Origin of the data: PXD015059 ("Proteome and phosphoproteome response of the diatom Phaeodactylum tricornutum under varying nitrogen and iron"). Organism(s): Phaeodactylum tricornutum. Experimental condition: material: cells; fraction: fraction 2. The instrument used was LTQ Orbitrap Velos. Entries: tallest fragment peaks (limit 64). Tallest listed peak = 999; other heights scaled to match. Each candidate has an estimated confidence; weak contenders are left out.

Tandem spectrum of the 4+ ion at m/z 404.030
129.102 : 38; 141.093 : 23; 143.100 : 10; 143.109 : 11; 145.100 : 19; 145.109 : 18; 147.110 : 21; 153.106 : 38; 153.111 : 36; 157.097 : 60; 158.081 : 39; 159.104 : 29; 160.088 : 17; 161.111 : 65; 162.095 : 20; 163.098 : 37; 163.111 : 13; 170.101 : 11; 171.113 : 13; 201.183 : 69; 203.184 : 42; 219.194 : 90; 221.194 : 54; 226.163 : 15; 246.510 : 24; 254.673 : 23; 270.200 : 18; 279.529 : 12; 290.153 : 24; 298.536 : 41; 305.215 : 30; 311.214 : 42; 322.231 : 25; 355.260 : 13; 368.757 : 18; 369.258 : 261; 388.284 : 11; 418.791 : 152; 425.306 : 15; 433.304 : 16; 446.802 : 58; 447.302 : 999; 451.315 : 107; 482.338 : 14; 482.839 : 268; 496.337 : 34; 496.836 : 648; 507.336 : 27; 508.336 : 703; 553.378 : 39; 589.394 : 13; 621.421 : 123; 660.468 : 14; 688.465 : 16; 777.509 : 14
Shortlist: {"(itraq8)-K(itraq8)VGVIGK(itraq8)": "98%"}
Mods: an iTRAQ 8-plex tag on the N-terminus, an iTRAQ 8-plex tag on K1 and an iTRAQ 8-plex tag on K7; Share of listed intensity explained: 72%; Backbone bonds with an ion: 6 of 6; Precursor neutral mass: 1612.091 Da; Order taken from the database: none
Fragment ions: {"y1": 451.315, "y1^2": 226.163, "y2": 508.336, "y2^2": 254.673, "y3": 621.421, "y3^2": 311.214, "y5": 777.509, "b1^2": 369.258, "b2^2": 418.791, "b3^2": 447.302, "b4^2": 496.836, "b5^2": 553.378, "y1-18": 433.304, "internal VG-28": 129.102, "internal VG": 157.097, "internal IG": 171.113, "tag ion": 305.215}